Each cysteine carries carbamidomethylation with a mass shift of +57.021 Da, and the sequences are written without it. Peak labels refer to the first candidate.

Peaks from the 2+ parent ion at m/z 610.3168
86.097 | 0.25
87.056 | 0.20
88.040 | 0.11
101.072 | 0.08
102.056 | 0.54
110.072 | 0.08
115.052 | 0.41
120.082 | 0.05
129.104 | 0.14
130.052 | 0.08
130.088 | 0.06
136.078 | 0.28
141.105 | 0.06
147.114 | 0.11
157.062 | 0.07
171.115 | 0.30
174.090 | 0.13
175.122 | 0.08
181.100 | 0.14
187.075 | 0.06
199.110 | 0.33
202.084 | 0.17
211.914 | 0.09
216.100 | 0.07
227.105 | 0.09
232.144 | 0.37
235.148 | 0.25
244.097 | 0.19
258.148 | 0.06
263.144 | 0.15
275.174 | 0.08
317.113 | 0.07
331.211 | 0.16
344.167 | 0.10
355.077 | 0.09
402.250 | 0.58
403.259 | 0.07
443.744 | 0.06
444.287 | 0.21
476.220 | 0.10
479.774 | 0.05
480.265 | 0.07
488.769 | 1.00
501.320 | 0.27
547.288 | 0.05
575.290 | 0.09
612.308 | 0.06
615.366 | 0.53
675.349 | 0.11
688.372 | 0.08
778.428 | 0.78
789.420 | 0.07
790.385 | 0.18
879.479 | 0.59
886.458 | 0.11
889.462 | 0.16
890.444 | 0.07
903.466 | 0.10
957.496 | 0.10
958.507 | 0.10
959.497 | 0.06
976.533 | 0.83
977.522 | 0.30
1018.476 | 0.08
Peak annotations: 488.77 y9++, 976.53 y9, 778.43 y7, 879.48 y8, 402.25 y4, 102.06 immonium E, 615.37 y6, 115.05 b2, 232.14 y2, 199.11 PT internal, 171.12 VA internal, 136.08 immonium Y, 501.32 y5, 87.06 a2, 244.10 b3, 331.21 y3, 181.10 PT-H2O internal, 476.22 PTYN internal, 227.11 EP internal, 575.29 PTYNV internal, 175.12 y1, 216.10 a3, 959.50 y9-NH3, 187.08 GE internal
Ranking:
* GGEPTYNVAVGR	very high
Formula: C52H82N16O18; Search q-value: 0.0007; From protein: Profilin-2 (PFN2, P35080); Taxon: Homo sapiens; Measured neutral mass: 1218.619 Da; Order taken from the database: none

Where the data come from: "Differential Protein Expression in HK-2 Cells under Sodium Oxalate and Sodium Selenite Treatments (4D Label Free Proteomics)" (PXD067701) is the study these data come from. organism=Homo sapiens. The sample: strain: HK-2; material: cells. The digest was prepared with trypsin. Fragment spectra were generated by HCD and measured on Q Exactive.